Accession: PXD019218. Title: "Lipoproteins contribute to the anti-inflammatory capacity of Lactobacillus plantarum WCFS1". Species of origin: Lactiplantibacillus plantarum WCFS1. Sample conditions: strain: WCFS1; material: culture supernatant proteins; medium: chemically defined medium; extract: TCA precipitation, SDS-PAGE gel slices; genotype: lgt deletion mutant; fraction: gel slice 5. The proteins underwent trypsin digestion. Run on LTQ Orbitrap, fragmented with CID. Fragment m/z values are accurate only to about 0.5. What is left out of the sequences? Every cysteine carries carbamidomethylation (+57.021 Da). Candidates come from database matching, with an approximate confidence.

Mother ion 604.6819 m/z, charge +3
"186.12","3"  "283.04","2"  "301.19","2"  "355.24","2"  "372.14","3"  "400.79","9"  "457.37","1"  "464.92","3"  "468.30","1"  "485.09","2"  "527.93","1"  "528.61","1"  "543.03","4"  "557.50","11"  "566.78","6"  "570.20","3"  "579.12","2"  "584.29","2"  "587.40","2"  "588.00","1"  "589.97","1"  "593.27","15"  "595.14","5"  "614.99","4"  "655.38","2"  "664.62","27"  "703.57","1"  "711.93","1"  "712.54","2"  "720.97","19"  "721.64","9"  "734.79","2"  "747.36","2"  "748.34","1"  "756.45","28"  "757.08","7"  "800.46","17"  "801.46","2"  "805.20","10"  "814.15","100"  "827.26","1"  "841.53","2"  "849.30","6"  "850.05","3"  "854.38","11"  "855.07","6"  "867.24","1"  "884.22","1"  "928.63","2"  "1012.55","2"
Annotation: [(800.46, "y8"), (400.79, "y8(2+)"), (464.92, "y9(2+)"), (557.50, "y11(2+)"), (614.99, "y12(2+)"), (664.62, "y13(2+)"), (720.97, "y14(2+)"), (814.15, "y16(2+)"), (543.03, "y16(3+)"), (566.78, "y17(3+)"), (186.12, "b2"), (372.14, "b4"), (485.09, "b5"), (1012.55, "b10"), (655.38, "y13-H2O(2+)"), (805.20, "y16-H2O(2+)"), (756.45, "y15(2+) or b8"), (801.46, "y8 13C")]
Peptide call: NADAIVN[Deamidated]GKKPVSSLGIK
Conf.: 95%
Alternatives: n/a
Precursor error: +4.7 ppm | Explained intensity: 71% | Organism: Lactiplantibacillus plantarum